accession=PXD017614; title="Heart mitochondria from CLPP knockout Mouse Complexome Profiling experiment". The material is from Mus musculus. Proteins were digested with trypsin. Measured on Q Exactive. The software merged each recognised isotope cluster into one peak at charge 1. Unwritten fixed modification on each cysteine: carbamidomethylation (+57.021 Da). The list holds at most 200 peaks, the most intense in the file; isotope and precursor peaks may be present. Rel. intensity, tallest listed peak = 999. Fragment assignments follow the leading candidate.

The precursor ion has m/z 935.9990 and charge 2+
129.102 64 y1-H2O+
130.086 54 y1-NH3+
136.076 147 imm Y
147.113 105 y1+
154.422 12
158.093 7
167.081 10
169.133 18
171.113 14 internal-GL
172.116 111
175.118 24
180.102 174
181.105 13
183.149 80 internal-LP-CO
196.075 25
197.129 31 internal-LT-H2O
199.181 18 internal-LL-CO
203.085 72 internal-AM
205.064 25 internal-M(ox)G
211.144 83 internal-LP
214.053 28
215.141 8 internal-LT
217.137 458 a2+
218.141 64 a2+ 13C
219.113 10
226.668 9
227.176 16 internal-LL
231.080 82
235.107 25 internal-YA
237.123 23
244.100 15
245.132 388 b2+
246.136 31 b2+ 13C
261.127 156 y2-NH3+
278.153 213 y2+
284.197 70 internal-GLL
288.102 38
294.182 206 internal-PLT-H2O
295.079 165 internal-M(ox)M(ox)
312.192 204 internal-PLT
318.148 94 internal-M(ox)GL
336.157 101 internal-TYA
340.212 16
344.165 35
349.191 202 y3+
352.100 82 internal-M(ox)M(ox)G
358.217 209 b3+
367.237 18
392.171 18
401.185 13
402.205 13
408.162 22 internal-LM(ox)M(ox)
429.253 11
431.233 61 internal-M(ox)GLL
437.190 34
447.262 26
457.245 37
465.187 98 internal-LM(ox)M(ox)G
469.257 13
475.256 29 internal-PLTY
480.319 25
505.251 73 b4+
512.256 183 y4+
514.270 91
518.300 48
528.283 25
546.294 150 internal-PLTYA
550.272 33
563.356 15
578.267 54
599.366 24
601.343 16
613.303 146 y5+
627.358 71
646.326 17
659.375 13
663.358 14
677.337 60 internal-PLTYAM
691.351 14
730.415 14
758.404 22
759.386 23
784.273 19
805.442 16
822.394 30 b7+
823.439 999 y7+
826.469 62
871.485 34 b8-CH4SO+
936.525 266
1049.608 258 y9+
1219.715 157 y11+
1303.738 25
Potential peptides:
  MLLM(ox)M(ox)GLLLPLTYAMK 0.99
Molecular formula: C85H147N17O21S4; Calculated monoisotopic mass: 1869.9840 Da; Matched intensity: 77%; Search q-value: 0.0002; From protein: Cytochrome c1, heme protein, mitochondrial (Cyc1, Q9D0M3); Precursor neutral mass: 1869.983 Da; Residues whose order the peaks leave open: M1-L2, G6-L7, P10-L11